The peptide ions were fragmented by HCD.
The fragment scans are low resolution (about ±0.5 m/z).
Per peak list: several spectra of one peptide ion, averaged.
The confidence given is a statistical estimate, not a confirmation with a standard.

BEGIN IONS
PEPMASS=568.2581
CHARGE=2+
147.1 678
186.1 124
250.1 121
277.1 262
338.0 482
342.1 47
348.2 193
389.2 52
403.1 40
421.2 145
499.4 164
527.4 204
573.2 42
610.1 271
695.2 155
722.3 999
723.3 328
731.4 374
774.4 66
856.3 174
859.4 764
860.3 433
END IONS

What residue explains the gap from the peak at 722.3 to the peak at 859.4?
Peak-to-peak difference 137.1; matches histidine (H), residue mass 137.1.

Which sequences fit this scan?
FEHIDMSEK 0.99

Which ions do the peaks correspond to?
y1 = 147.1, b2 = 277.1, y7-H2O²⁺ = 421.2, b4 = 527.4, y6 = 722.3, y6 iso1 = 723.3, y7 = 859.4

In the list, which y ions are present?
y1, y6 and y7.

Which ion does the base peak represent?
You are looking at y6 at m/z 722.3, which corresponds to the last 6 residues (IDMSEK), charge 1+.

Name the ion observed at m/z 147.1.
Identity of m/z 147.1: y1 - the last residue (K), charge 1+.

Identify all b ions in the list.
b2 and b4.